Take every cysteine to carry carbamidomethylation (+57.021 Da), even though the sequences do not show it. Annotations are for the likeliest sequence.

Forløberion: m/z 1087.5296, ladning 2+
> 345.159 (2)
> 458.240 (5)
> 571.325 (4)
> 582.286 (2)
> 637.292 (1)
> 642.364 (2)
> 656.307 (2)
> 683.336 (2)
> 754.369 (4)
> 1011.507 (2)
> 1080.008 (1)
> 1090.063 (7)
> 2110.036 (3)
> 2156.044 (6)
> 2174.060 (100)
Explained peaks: 582.286 -> y5, 683.336 -> y6 +T, 754.369 -> y7 +A, 1011.507 -> y10 +GSL, 345.159 -> b3 +ACL, 458.240 -> b4 +L, 571.325 -> b5 +I, 642.364 -> b6 +A
Proposed peptides:
* ACLLIAEM[Oxidation]SSAGSLATGNYTK	90%
PTMs: oxidation on M8 | Chemical formula: C91H152N24O33S2 | Calculated mass: 2173.0395 Da | Explained intensity: 16% | Backbone bonds with an ion: 8 of 20 | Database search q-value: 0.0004 | Protein match: Uridine 5'-monophosphate synthase (Umps, P13439) | Order taken from the database: A1-L3, E7-A11, G12-L14, G17-K21

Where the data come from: The biological material was derived from Mus musculus. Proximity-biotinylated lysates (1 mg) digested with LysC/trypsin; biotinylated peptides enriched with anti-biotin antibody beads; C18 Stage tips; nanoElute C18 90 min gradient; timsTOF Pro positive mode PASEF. Sample conditions: treatment: proximity-dependent biotinylation of Lima1 interactors; extract: anti-biotin antibody enrichment of biotinylated peptides. enzyme=trypsin. The experiment used timsTOF Pro as its mass spectrometer. Note that fragments of known charge are reported as if singly charged.